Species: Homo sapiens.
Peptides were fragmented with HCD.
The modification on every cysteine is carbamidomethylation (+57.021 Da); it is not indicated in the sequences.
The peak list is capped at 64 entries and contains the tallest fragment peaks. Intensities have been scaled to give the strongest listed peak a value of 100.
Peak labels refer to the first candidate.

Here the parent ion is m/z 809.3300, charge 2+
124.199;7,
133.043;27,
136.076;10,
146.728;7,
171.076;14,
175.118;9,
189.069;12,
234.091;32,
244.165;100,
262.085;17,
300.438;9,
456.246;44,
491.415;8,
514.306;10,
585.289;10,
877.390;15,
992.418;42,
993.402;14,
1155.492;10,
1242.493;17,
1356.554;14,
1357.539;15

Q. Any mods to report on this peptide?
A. None to report.

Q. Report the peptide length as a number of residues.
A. Peptide length = 13 residues.

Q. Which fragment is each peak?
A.
- y2, 244.165
- y4, 456.246
- y5, 585.289
- y7, 877.390
- y8, 992.418
- y9, 1155.492
- y11, 1356.554
- b2, 262.085
- a1, 133.043
- a2, 234.091
- imm. Y, 136.076

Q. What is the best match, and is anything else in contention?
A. CTNSYDYEEPDPK (prob. 90%)

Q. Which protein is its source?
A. Protein unc-45 homolog A (UNC45A, Q9H3U1), residues 596 to 608.

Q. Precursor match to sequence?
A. The calculated m/z is 809.3223, so the error is +9.5 ppm.

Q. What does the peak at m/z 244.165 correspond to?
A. For m/z 244.165, the assignment is y2: the last 2 residues (PK), charge 1+.

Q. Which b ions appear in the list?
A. b2.